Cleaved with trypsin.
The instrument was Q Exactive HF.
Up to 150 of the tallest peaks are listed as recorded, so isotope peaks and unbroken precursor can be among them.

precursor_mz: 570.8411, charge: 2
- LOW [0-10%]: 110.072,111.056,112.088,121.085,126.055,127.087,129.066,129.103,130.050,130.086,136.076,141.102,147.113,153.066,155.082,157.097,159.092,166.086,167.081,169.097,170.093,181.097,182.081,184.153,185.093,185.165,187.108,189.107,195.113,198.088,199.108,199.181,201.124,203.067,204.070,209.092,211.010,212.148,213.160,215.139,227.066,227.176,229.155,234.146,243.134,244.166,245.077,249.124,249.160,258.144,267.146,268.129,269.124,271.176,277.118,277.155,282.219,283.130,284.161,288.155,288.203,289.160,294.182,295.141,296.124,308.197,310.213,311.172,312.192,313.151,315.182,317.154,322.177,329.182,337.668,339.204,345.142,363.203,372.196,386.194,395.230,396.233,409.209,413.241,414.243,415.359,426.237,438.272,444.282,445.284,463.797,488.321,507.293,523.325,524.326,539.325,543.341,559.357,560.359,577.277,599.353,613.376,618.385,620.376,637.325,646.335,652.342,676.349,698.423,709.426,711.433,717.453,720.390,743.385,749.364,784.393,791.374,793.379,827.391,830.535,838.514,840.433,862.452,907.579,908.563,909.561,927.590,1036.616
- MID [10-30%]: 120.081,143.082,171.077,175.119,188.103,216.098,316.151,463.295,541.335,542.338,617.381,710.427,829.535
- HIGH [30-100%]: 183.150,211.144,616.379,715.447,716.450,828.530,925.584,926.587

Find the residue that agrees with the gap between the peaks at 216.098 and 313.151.
Observed 97.053, residue mass 97.053, matched to proline (P).

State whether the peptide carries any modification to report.
None.

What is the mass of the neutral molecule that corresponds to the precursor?
The neutral mass is 1139.668 Da, from (m/z − 1.00728) × 2.

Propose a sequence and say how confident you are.
NTPLVGASLLR
Posterior probability: 0.99
Competing matches: -

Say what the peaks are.
715.45 -> y7; 616.38 -> y6; 925.58 -> y9; 183.15 -> int(PL-28); 211.14 -> int(PL); 926.59 -> y9 M+1; 828.53 -> y8; 716.45 -> y7 M+1; 188.10 -> a2; 617.38 -> y6 M+1; 216.10 -> b2; 829.54 -> y8 M+1; 175.12 -> y1; 463.30 -> y9^2; 559.36 -> y5; 129.07 -> int(GA); 310.21 -> int(PLV); 927.59 -> y9 M+2; 488.32 -> y4; 184.15 -> int(PL-28) M+1; 129.10 -> int(VG-28); 212.15 -> int(PL) M+1; 185.17 -> int(LV-28); 181.10 -> int(TP-18); 717.45 -> y7 M+2; 271.18 -> y2-17; 908.56 -> y9-17; 463.80 -> y9^2 M+1; 198.09 -> b2-18; 213.16 -> int(LV); 199.18 -> int(LL-28); 157.10 -> int(VG); 409.21 -> b4-17; 201.12 -> int(SL); 599.35 -> y6-17; 288.20 -> y2; 295.14 -> b3-18; 560.36 -> y5 M+1; 296.12 -> b3-17; 329.18 -> int(GASL); 199.11 -> int(TP); 698.42 -> y7-17; 618.39 -> y6 M+2; 907.58 -> y9-18; 312.19 -> int(TPL); 830.54 -> y8 M+2; 227.18 -> int(LL); 294.18 -> int(TPL-18); 426.24 -> b4; 189.11 -> a2 M+1; 909.56 -> y9-17 M+1; 507.29 -> b5-18; 313.15 -> b3; 438.27 -> int(PLVGA); 112.09 -> immonium R-17

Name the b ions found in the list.
b2, b3 and b4.

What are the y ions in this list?
y1, y2, y4, y5, y6, y7, y8 and y9.

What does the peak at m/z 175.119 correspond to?
It is y1 at m/z 175.119: the last residue (R), charge 1+.

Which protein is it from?
BPI fold-containing family A member 1 (BPIFA1, Q9NP55), residues 142 to 152.